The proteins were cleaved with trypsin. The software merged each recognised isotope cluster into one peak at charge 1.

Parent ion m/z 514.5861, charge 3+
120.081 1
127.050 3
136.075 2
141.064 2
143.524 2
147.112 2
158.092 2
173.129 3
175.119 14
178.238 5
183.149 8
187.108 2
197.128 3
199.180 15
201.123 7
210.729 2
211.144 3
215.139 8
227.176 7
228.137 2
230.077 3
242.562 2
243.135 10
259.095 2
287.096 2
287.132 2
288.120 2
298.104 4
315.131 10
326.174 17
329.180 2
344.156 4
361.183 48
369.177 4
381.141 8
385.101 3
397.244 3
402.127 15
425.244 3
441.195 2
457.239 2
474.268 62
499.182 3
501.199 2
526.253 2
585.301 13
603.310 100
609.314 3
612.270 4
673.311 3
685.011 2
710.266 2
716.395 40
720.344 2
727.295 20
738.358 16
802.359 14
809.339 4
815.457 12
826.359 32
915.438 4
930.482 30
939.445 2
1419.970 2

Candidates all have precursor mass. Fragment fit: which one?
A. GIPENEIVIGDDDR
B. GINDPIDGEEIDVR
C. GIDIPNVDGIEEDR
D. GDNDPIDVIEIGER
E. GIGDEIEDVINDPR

D. How many b and y ions match? 1 for A, 1 for B, 1 for C, 13 for D and 2 for E.

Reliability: firm
Explained peaks: 175.119 = y1 | 361.183 = y3 | 474.268 = y4 | 603.310 = y5 | 716.395 = y6 | 815.457 = y7 | 287.096 = b3 | 402.127 = b4 | 499.182 = b5 | 612.270 = b6 | 727.295 = b7 | 826.359 = b8 | 939.445 = b9 | 158.092 = y1-NH3 | 287.132 = y2-NH3 | 344.156 = y3-NH3 | 457.239 = y4-NH3 | 585.301 = y5-H2O | 385.101 = b4-NH3 | 710.266 = b7-NH3 | 809.339 = b8-NH3 | 183.149 = internal PI-CO | 211.144 = internal PI | 215.139 = internal IE-CO | 230.077 = internal DN | 243.135 = internal IE | 326.174 = internal DPI | 425.244 = internal PIDV